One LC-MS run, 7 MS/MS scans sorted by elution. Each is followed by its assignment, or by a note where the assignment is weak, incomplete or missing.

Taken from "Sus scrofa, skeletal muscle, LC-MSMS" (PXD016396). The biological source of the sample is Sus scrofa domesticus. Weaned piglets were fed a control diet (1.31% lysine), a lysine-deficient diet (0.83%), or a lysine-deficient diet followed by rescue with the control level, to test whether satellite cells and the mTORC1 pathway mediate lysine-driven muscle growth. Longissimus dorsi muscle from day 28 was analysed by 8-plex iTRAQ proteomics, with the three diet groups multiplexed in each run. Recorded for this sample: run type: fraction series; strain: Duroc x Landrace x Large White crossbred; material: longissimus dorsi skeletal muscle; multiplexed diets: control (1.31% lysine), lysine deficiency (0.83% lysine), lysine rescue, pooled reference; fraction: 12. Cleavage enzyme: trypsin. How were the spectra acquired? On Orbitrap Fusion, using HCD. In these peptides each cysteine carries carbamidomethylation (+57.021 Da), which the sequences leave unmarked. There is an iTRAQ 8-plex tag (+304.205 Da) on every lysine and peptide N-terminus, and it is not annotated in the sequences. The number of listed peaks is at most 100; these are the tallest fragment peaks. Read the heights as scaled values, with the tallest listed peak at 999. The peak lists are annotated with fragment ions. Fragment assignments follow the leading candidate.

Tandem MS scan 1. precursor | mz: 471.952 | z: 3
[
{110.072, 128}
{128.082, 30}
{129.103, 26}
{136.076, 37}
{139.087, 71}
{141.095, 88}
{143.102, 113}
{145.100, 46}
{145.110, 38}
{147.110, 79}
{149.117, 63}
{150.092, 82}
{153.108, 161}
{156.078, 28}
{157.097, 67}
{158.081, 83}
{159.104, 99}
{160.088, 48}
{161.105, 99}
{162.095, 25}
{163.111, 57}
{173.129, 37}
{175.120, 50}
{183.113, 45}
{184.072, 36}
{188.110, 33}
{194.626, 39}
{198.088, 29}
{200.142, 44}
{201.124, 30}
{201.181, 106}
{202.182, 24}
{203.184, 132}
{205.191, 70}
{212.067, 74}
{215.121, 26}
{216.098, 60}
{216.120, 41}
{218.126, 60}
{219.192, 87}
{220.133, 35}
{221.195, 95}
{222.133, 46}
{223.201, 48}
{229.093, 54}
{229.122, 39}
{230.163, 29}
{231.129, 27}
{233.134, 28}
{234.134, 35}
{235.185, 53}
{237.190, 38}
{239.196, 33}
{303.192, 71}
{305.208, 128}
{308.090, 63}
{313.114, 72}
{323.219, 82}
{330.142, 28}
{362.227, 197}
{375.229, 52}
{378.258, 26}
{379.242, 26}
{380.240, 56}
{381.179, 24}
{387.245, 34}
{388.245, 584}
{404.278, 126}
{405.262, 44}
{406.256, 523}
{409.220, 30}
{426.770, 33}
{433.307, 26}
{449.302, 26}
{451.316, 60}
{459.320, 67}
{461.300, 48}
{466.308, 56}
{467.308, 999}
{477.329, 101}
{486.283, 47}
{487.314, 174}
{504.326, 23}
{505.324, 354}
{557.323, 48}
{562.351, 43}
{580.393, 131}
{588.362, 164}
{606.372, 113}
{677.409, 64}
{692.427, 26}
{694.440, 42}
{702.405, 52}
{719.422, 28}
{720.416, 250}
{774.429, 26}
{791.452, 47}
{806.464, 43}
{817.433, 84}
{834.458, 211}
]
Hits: unidentified

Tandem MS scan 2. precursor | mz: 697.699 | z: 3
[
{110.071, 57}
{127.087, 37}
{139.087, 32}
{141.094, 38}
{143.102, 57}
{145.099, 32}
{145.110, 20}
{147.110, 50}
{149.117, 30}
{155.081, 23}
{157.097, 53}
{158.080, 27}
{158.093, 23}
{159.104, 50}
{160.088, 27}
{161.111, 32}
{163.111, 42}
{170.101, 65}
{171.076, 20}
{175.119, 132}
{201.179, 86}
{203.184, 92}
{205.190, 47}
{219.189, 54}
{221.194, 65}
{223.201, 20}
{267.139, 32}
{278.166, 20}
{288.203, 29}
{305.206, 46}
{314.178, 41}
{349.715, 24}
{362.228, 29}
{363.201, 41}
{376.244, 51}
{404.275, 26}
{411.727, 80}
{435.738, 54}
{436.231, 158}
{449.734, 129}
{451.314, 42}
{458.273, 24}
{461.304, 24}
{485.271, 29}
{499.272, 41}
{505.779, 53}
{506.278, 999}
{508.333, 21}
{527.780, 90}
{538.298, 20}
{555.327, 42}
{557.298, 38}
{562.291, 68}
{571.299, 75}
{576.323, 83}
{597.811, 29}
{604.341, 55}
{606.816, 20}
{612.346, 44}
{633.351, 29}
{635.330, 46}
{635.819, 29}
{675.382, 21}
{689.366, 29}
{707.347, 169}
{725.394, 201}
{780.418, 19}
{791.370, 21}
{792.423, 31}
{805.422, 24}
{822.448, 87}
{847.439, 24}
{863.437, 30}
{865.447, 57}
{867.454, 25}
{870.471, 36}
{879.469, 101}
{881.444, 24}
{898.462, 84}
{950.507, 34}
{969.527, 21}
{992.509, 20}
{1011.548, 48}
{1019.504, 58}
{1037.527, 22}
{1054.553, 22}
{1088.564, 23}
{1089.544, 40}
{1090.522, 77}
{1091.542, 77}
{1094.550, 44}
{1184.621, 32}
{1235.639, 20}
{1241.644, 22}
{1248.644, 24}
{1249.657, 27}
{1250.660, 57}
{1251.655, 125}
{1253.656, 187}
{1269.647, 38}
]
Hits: not identified

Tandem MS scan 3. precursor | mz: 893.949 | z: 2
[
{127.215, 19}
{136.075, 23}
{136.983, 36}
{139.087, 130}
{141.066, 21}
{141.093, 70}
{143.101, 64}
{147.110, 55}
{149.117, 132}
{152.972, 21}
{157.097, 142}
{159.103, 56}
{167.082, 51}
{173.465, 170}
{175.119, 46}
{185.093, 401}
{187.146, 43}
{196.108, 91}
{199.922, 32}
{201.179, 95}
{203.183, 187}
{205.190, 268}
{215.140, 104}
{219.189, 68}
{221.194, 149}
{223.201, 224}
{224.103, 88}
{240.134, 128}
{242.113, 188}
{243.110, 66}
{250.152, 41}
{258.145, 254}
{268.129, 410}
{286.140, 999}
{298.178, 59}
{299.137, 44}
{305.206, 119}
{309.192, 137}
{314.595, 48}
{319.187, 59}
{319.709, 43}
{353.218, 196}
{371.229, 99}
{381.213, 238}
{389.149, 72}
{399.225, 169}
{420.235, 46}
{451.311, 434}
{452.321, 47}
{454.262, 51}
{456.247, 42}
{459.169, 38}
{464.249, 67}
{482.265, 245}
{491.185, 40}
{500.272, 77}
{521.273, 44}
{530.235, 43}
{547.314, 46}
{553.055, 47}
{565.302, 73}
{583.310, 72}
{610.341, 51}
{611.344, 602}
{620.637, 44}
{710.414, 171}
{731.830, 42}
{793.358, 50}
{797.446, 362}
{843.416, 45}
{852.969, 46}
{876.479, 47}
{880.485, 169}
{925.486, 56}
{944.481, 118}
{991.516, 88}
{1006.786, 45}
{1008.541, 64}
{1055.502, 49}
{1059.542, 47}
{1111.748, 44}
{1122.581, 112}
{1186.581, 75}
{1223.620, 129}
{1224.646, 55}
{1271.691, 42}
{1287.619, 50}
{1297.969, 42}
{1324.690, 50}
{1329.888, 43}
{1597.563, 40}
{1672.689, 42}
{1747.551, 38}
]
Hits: unassigned

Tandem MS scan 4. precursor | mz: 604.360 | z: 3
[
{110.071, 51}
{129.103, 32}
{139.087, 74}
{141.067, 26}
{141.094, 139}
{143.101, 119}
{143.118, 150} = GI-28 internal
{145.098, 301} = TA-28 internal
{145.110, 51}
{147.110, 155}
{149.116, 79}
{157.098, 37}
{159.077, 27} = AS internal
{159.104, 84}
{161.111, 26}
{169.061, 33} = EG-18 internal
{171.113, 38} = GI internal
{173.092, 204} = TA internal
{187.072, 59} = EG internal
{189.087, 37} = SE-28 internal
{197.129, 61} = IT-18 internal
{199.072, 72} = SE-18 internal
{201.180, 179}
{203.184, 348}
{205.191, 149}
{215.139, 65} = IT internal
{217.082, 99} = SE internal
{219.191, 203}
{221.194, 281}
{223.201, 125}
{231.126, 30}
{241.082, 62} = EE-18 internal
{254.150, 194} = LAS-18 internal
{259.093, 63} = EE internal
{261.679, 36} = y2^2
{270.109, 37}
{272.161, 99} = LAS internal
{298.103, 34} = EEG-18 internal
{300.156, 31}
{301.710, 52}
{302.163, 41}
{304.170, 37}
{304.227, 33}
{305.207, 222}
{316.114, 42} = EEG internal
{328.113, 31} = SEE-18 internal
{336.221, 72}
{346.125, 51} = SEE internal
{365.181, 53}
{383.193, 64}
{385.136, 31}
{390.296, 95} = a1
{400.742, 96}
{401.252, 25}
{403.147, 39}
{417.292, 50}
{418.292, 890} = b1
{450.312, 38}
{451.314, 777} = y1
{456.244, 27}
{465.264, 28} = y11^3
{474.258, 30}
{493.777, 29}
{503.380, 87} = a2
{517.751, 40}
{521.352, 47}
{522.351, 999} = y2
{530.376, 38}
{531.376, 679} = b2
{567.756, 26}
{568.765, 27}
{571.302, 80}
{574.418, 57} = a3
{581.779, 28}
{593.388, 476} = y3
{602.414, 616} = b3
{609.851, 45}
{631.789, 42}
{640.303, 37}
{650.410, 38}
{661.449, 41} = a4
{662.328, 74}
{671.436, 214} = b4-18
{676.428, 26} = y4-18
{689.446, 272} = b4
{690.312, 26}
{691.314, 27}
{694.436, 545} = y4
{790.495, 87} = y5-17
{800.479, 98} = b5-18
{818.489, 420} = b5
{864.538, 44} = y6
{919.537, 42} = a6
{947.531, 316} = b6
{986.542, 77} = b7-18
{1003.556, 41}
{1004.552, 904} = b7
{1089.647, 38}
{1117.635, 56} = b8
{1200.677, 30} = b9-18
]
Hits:
#1 LLASEEGITAAK | confident

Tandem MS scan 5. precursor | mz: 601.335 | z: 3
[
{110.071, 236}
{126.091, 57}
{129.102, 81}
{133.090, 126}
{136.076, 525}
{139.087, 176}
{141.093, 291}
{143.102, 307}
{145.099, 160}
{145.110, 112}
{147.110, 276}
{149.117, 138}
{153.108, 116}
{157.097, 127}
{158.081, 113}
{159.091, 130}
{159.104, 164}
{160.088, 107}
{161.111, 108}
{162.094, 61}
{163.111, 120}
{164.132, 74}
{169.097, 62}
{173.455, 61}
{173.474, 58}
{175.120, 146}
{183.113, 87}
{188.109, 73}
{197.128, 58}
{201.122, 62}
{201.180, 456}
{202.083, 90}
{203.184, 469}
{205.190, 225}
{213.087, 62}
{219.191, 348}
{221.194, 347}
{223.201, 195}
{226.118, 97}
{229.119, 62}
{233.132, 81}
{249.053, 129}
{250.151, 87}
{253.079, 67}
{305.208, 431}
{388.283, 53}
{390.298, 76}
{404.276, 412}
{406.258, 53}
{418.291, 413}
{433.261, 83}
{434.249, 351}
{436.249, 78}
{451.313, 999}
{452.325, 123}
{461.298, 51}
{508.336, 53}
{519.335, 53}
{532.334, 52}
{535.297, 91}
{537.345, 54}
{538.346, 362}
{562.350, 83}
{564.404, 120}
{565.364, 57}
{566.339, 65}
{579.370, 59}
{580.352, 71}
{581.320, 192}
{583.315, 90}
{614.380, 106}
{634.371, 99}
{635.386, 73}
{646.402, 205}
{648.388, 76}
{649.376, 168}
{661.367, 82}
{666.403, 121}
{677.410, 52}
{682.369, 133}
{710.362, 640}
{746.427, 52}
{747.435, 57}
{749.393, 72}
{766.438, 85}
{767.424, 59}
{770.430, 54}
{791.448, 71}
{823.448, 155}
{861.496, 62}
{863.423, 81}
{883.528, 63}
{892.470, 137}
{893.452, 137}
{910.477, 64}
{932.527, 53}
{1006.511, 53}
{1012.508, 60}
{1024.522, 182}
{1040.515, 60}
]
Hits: none found

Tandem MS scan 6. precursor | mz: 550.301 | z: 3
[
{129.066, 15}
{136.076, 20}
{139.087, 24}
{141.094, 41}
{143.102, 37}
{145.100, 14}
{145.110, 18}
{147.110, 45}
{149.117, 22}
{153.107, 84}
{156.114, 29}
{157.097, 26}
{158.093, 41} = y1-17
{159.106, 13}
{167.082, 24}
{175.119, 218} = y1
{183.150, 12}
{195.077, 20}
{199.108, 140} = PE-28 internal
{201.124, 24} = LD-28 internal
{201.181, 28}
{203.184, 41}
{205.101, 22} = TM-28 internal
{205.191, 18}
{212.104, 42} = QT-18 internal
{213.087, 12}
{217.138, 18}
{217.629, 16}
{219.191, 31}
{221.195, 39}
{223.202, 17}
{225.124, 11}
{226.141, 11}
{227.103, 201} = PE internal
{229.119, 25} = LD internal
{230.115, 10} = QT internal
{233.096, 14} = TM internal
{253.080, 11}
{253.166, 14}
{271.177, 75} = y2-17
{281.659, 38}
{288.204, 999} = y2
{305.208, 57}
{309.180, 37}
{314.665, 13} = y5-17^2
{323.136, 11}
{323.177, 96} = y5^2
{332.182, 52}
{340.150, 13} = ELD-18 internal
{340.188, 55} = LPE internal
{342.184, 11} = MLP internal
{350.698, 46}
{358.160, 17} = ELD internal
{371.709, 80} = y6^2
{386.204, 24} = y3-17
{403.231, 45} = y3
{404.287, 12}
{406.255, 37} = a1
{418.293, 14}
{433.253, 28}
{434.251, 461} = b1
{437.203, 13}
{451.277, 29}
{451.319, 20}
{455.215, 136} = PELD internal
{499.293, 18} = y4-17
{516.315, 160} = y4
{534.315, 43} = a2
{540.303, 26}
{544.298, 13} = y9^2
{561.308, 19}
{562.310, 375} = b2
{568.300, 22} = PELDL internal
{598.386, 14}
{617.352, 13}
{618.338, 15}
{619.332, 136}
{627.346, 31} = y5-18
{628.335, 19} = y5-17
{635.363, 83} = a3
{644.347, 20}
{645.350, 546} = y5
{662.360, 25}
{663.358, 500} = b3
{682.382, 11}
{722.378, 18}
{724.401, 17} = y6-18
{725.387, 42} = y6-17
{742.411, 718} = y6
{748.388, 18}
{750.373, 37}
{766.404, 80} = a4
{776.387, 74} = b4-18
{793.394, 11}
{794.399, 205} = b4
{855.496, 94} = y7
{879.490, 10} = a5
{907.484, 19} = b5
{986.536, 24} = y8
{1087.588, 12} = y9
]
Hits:
#1 EQTMLPELDLR | confident

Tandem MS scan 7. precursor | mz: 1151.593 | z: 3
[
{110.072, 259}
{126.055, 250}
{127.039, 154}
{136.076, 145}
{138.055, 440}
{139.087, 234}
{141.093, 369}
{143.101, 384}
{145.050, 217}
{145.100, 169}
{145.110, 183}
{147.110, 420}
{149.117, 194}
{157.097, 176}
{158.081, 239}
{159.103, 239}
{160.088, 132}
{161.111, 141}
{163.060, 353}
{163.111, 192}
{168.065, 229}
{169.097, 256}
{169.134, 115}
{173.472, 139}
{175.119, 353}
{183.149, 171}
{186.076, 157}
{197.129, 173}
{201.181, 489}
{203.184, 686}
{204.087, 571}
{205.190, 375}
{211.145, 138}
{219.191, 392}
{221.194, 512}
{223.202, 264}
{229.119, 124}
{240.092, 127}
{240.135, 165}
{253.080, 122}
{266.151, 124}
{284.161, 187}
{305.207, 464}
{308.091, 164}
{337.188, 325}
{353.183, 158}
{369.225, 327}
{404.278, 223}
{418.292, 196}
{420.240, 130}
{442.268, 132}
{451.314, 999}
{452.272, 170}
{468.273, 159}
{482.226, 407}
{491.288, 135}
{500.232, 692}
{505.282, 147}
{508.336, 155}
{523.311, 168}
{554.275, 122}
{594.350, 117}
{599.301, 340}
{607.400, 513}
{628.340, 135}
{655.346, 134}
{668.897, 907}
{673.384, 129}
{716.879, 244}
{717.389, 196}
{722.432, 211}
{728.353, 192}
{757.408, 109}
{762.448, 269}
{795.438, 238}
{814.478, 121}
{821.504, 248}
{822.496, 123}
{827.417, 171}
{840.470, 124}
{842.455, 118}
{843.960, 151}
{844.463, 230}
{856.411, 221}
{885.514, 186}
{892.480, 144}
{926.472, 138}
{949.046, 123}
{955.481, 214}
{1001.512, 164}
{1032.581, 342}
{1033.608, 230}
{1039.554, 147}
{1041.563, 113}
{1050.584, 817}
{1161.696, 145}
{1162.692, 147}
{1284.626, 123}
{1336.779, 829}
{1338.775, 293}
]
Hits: not identified